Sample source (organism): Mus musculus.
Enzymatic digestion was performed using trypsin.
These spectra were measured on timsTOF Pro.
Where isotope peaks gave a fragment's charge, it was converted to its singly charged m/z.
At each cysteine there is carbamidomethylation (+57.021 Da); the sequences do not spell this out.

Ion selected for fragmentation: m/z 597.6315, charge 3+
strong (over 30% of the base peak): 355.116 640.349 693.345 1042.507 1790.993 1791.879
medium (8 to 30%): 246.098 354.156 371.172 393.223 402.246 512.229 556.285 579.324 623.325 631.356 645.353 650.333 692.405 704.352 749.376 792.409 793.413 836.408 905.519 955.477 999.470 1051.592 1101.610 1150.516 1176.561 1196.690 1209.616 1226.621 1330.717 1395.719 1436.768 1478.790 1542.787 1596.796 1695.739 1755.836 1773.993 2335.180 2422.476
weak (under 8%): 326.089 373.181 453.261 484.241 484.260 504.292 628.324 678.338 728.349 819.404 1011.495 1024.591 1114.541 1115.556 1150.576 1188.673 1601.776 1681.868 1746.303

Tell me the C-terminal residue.
Arginine, written R.

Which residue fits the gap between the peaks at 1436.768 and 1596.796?
The interval measures 160.028 and matches cysteine (C) with carbamidomethylation, residue mass 160.031.

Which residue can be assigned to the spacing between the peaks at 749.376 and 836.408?
The spacing comes out at 87.032. That corresponds to serine (S), residue mass 87.032.

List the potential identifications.
1. GHCPLLASYVHYAFR 99%

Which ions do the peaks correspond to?
- 355.116: b(3)
- 371.172: internal CPL
- 393.223: y(3)
- 484.260: internal CPLL
- 556.285: y(4)
- 678.338: b(6)
- 693.345: y(5)
- 749.376: b(7)
- 792.409: y(6)
- 836.408: b(8)
- 955.477: y(7)
- 999.470: b(9)
- 1042.507: y(8)
- 1226.621: y(10)
- 1436.768: y(12)
- 1596.796: y(13)

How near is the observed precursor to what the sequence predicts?
The calculated m/z comes out at 597.6314, for an error of +0.2 ppm.

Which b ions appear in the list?
b3, b6, b7, b8 and b9.